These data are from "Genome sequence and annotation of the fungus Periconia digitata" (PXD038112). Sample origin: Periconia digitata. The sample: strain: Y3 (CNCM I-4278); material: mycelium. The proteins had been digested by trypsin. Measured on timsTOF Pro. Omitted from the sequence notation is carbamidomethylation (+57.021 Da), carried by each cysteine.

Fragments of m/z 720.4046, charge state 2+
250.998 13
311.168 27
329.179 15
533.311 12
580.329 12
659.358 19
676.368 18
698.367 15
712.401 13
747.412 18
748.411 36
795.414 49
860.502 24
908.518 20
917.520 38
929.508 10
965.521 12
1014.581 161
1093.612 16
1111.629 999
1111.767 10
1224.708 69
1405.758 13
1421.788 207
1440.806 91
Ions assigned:
747.412 → y7+
860.502 → y8+ +L
917.520 → y9+ +G
1014.581 → y10+ +P
1111.629 → y11+ +P
1224.708 → y12+ +L
329.179 → b3+ +QSL
1093.612 → y11-H2O+
311.168 → b3-H2O+
676.368 → b7-NH3+
Peptide: QSLPPGLTITDIGK (confidence 90%)
Mods: none
Taxon: Periconia digitata
Neutral mass: 1438.795 Da